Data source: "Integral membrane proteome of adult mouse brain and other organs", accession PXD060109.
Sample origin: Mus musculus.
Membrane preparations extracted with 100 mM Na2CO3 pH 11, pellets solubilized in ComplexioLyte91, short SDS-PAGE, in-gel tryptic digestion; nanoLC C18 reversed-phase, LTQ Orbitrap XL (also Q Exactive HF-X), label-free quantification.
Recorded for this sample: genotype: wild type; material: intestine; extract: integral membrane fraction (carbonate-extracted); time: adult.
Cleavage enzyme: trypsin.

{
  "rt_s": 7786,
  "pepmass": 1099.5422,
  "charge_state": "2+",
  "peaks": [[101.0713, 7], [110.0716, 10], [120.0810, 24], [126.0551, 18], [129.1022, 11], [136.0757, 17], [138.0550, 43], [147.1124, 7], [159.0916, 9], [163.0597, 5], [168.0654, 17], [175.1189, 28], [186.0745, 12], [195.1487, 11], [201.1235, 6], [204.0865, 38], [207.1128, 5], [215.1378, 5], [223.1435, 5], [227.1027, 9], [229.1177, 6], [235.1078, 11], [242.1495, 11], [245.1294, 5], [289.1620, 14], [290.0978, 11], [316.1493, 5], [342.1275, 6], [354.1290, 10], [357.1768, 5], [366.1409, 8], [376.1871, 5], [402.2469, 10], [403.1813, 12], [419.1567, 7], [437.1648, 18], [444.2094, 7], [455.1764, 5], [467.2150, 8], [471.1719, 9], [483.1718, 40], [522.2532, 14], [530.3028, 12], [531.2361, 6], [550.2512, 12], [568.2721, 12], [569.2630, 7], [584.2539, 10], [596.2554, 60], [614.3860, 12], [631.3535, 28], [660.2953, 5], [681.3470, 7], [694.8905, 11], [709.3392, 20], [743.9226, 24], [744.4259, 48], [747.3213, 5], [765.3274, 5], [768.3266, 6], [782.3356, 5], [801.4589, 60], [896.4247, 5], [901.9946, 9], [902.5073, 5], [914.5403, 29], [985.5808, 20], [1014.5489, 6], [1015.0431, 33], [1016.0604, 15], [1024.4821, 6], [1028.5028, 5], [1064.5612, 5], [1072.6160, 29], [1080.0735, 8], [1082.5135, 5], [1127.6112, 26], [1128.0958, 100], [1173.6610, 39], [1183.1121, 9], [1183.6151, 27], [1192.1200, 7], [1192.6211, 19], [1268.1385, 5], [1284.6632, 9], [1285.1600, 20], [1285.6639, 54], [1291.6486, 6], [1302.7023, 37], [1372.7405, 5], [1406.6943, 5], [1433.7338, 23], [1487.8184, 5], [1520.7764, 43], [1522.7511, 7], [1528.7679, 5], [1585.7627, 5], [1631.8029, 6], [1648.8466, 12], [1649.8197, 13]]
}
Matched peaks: Q immonium = 101.0713, F immonium = 120.0810, y(1) = 175.1189, a(2) = 207.1128, b(2) = 235.1078, ALG internal = 242.1495, y(2) = 289.1620, SSD internal = 290.0978, SDL internal = 316.1493, DLQ internal = 357.1768, y(3) = 402.2469, SSDL internal = 403.1813, b(4)-H2O = 419.1567, b(4) = 437.1648, SDLQ internal = 444.2094, a(5) = 522.2532, y(4) = 530.3028, b(5) = 550.2512, y(5) = 631.3535, b(6)-H2O = 660.2953, y(7) = 801.4589, y(8) = 914.5403, y(9) = 985.5808, y(10) = 1072.6160, y(11) = 1173.6610, y(12)-NH3 = 1285.6639, y(12) = 1302.7023, y(13) = 1433.7338, y(14) = 1520.7764, y(15)-NH3 = 1631.8029, y(15) = 1648.8466
Best candidate: FSSDLQSMETSALGLTQINR (very high, 99%)
Modifications: none | Formula: C92H152N26O34S | Calculated mass: 2197.0685 Da | Mass error: +0.6 ppm | Protein: Galectin-8 (Lgals8, Q9JL15) | Location: 152-171 | Order not shown by the fragments: F1-S2, S3-D4, G14-L15